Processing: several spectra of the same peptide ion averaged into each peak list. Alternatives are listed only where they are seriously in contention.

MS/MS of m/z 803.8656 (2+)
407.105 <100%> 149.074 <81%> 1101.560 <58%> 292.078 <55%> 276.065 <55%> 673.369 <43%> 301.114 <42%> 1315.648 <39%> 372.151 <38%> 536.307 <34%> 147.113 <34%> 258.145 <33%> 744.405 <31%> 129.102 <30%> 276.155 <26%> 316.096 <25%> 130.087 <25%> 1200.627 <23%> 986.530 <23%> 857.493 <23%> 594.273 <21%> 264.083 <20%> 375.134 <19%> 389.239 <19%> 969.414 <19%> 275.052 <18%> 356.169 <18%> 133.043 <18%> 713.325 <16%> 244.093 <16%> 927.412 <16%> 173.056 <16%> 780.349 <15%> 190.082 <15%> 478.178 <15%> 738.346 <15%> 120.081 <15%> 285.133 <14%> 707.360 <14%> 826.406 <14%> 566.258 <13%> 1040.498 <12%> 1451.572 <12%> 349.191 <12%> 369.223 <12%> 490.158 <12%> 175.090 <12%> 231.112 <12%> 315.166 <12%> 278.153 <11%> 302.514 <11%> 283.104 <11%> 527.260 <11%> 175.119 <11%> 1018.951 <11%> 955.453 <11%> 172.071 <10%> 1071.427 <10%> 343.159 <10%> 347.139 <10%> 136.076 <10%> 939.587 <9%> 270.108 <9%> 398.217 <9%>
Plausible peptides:
1. MC(+57.02)DVDELAHFIEK	99%
Modified residues: carbamidomethylation on C2 | Elemental formula: C69H107N17O23S2 | Calculated mass: 1605.7167 Da | Matched intensity: 57% | Bond coverage: 12 of 12 | From protein: ATP-dependent 6-phosphofructokinase isozyme 1 (pfkA, P0A796) | Protein positions: 225-237 | Protein's organism: Escherichia coli
Annotated peaks:
- imm. F, 120.081
- y1-H2O, 129.102
- y1-NH3, 130.087
- imm. C(cam), 133.043
- y1, 147.113
- y2-H2O, 258.145
- a2, 264.083
- internal-C(+57.02)D, 276.065
- y2, 276.155
- internal-HF, 285.133
- b2, 292.078
- internal-AHF, 356.169
- internal-C(+57.02)DV, 375.134
- y3, 389.239
- internal-HFI, 398.217
- b3, 407.105
- internal-C(+57.02)DVD, 490.158
- internal-HFIE, 527.260
- y4, 536.307
- y5, 673.369
- y12++, 738.346
- y6, 744.405
- y7, 857.493
- y8, 986.530
- b9, 1071.427
- y9, 1101.560
- y10, 1200.627
- y11, 1315.648

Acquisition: Source species: Escherichia coli. Precursor fragmentation: HCD.